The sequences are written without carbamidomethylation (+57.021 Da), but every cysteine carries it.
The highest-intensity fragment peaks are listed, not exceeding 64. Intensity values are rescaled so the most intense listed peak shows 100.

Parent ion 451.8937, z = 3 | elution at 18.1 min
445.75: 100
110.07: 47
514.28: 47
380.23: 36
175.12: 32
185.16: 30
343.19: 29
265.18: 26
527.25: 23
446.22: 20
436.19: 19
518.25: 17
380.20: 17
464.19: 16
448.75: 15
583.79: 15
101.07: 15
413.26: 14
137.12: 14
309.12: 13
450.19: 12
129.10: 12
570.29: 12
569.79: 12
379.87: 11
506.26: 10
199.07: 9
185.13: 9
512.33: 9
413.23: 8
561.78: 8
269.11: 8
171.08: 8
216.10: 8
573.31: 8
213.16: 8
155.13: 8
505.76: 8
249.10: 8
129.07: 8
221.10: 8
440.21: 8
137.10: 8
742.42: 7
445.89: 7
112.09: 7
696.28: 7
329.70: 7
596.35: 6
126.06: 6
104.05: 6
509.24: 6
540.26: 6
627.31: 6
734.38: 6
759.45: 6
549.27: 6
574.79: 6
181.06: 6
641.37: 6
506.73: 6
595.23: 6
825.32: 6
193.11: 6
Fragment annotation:
m/z 175.12: y1
m/z 265.18: y4++
m/z 329.70: y5++
m/z 759.45: y6
m/z 380.23: y6++
m/z 445.75: y7++
m/z 514.28: y8++
m/z 343.19: y8+++
m/z 199.07: b2
m/z 464.19: b4
m/z 595.23: b5
m/z 696.28: b6
m/z 825.32: b7
m/z 413.26: y3-NH3
m/z 512.33: y4-NH3
m/z 641.37: y5-NH3
m/z 742.42: y6-NH3
m/z 505.76: y8-NH3++
m/z 569.79: y9-NH3++
m/z 181.06: b2-H2O
m/z 309.12: b3-H2O
m/z 171.08: a2
m/z 436.19: a4
m/z 445.89: p-H2O+++
m/z 446.22: p-NH3+++
m/z 216.10: internal SQ
m/z 269.11: internal HM
m/z 101.07: Q immonium
m/z 104.05: M immonium
m/z 110.07: H immonium
m/z 112.09: R-NH3 immonium
m/z 570.29: y9-NH3++ 13C
Likeliest peptide: [Gln->pyro-Glu]-QSQHMTEVVRR (very high, 99%)
Formula: C55H92N20O18S; Precursor mass error: -2.0 ppm; Bond coverage: 7 of 10; Source protein: Cellular tumor antigen p53 (TP53, P04637); Protein's organism: Homo sapiens; Measured neutral mass: 1352.659 Da; Residues the ladder does not order: Q1-S2, V8-R10

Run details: The sample comes from Homo sapiens. Conditions of this sample: strain: HEK293; material: cells; extract: total proteome; method: SILAC labelling; fraction: 03. Proteins were cut into peptides with trypsin. Which fragmentation method? HCD.